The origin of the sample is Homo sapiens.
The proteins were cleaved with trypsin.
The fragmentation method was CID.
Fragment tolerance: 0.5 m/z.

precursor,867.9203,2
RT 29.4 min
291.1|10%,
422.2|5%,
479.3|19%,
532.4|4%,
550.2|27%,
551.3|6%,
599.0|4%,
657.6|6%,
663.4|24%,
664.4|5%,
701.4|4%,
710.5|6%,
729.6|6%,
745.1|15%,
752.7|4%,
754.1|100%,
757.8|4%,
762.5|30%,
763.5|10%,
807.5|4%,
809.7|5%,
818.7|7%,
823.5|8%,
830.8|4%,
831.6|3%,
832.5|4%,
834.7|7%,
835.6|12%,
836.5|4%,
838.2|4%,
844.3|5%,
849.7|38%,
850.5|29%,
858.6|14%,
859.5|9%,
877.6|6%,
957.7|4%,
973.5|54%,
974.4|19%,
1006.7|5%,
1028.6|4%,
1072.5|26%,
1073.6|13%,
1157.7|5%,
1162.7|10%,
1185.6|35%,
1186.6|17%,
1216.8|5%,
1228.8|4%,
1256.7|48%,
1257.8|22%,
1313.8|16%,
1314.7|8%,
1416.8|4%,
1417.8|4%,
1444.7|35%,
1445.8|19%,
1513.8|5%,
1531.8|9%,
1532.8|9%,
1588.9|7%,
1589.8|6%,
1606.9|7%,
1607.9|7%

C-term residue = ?
Lysine, written K.

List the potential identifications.
VESQEREDVLAGMSGK, 0.99

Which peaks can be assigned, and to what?
291.1 (y3); 422.2 (y4); 479.3 (y5); 550.2 (y6); 663.4 (y7); 762.5 (y8); 877.6 (y9); 1006.7 (y10); 1162.7 (y11); 710.5 (y13^2); 754.1 (y14^2); 729.6 (b6); 973.5 (b8); 1072.5 (b9); 1185.6 (b10); 1256.7 (b11); 1313.8 (b12); 1444.7 (b13); 1531.8 (b14); 1588.9 (b15); 532.4 (y6-H2O); 745.1 (y14-H2O^2); 1513.8 (b14-H2O); 701.4 (a6); 1157.7 (a10); 1416.8 (a13); 551.3 (y6 iso1); 664.4 (y7 iso1); 763.5 (y8 iso1); 974.4 (b8 iso1); 1073.6 (b9 iso1); 1186.6 (b10 iso1); 1257.8 (b11 iso1); 1314.7 (b12 iso1); 1445.8 (b13 iso1); 1532.8 (b14 iso1); 1589.8 (b15 iso1)

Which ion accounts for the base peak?
It is y14^2 at m/z 754.1: the last 14 residues (SQEREDVLAGMSGK), charge 2+.